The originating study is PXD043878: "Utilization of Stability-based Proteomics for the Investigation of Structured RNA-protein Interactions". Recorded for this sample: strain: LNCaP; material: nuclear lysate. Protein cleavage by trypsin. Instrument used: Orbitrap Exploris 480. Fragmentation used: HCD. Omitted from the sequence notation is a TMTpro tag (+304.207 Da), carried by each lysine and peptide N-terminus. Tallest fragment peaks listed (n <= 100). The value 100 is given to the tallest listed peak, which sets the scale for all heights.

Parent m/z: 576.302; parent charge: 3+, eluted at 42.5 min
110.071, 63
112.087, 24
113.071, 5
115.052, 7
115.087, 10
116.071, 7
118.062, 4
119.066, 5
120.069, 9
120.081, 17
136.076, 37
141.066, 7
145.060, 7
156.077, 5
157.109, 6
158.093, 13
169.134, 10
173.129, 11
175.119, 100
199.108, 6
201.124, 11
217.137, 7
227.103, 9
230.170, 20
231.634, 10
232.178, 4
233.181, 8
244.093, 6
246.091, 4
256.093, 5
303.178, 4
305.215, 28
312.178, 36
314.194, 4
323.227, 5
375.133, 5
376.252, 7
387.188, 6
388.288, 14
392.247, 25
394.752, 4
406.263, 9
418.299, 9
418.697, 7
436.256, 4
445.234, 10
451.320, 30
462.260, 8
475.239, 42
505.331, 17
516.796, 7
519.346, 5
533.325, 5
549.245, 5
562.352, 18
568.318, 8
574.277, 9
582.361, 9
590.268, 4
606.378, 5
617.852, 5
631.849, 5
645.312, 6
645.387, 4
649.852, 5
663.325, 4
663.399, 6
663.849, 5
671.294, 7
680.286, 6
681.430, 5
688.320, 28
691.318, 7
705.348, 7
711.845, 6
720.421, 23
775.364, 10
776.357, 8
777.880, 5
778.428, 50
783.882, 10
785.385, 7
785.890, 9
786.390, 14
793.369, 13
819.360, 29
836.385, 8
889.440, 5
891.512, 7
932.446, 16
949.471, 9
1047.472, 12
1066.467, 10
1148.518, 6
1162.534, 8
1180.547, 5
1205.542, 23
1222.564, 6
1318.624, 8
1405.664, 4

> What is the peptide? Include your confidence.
{"SLGTDLMNEMRR": "near certain, 99%"}

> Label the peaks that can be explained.
112.087 → immonium R-NH3
157.109 → y1-H2O
158.093 → y1-NH3
175.119 → y1
231.634 → y3++
244.093 → int(NE)
246.091 → int(MN)
305.215 → whole tag
314.194 → y2-NH3
375.133 → int(MNE)
387.188 → int(LGTD)
392.247 → b1
418.697 → y6++
445.234 → y3-NH3
462.260 → y3
475.239 → y7++
505.331 → b2
562.352 → b3
574.277 → y4-NH3
645.387 → b4-H2O
663.399 → b4
688.320 → y5-NH3
705.348 → y5
778.428 → b5
819.360 → y6-NH3
836.385 → y6
891.512 → b6
932.446 → y7-NH3
949.471 → y7
1047.472 → y8-NH3
1148.518 → y9-NH3
1205.542 → y10-NH3
1222.564 → y10
1318.624 → y11-NH3

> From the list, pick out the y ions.
y1, y3, y5, y6, y7 and y10.

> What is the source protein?
Integrin beta-1 (ITGB1, P05556), residues 164 to 175.

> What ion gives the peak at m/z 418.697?
The ion y6++ accounts for m/z 418.697: the last 6 residues (MNEMRR), charge 2+.

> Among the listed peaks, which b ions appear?
b1, b2, b3, b4, b5 and b6.